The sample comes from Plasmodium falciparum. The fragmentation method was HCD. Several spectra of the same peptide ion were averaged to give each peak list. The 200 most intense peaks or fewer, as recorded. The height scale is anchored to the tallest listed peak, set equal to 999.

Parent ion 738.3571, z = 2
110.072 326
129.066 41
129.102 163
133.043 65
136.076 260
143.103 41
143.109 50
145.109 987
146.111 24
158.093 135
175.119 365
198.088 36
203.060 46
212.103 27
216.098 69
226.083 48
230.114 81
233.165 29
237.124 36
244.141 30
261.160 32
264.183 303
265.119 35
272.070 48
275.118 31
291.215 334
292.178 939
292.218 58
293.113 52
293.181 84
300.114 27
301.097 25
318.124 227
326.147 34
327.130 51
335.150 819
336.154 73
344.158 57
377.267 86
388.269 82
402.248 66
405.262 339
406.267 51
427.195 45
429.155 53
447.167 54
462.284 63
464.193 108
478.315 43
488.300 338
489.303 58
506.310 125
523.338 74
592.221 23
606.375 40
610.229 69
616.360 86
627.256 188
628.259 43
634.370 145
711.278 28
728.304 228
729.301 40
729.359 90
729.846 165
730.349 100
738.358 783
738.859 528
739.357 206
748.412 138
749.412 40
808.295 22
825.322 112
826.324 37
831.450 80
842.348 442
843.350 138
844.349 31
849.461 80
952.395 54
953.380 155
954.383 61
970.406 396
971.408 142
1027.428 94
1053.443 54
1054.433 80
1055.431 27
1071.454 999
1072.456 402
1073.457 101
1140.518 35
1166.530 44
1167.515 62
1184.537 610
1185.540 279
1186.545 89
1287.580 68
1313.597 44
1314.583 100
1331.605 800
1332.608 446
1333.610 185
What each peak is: y1 +R at 175.119, y2 +C(+57.02) at 335.150, y3 +E at 464.193, y4 +Y at 627.256, y5 +T at 728.304, y6 +N at 842.348, y7 +Q at 970.406, y8 +T at 1071.454, y9 +I at 1184.537, b1 +(+144.10)-F at 292.178, b2 +I at 405.262, b3 +T at 506.310, b4 +Q at 634.370, b5 +N at 748.412, b6 +T at 849.461, y1-NH3 at 158.093, y2-NH3 at 318.124, y3-NH3 at 447.167, y4-NH3 at 610.229, y5-NH3 at 711.278, y6-NH3 at 825.322, y7-H2O at 952.395, y7-NH3 at 953.380, y8-H2O at 1053.443, y8-NH3 at 1054.433, y9-H2O at 1166.530, y9-NH3 at 1167.515, b3-H2O at 488.300, b4-H2O at 616.360, b6-H2O at 831.450, a1 at 264.183, a2 at 377.267, a3 at 478.315, a4 at 606.375, parent-H2O 2+ at 729.359, parent-NH3 2+ at 729.846, parent 2+ at 738.358, int(NT-H2O) at 198.088, int(TQ-H2O) at 212.103, int(NT) at 216.098, int(TQ) at 230.114, int(TY-CO) at 237.124, int(TY) at 265.119, int(YE) at 293.113, int(TQN-H2O) at 326.147, int(TQN) at 344.158, immonium C(cam) at 133.043, immonium Y at 136.076, intact tag at 145.109, intact tag 13C at 146.111, b1 13C at 293.181, y2 13C at 336.154, b2 13C at 406.267, b3-H2O 13C at 489.303, y4 13C at 628.259, y5 13C at 729.301, parent-NH3 2+ 13C at 730.349, parent 2+ 13C at 738.859, parent 2+ 13C2 at 739.357, b5 13C at 749.412, y6-NH3 13C at 826.324, y6 13C at 843.350, y6 13C2 at 844.349, y7-NH3 13C at 954.383, y7 13C at 971.408, y8-NH3 13C at 1055.431, y8 13C at 1072.456, y8 13C2 at 1073.457, y9 13C at 1185.540, y9 13C2 at 1186.545
First choice: (+144.10)-FITQNTYEC(+57.02)R
ID confidence: 99%
PTMs: an iTRAQ 4-plex tag on the N-terminus and carbamidomethylation on C9
Elemental formula: C61[13C]3H98N17[15N]O20S
Monoisotopic mass: 1474.6996 Da
Explained intensity: 79%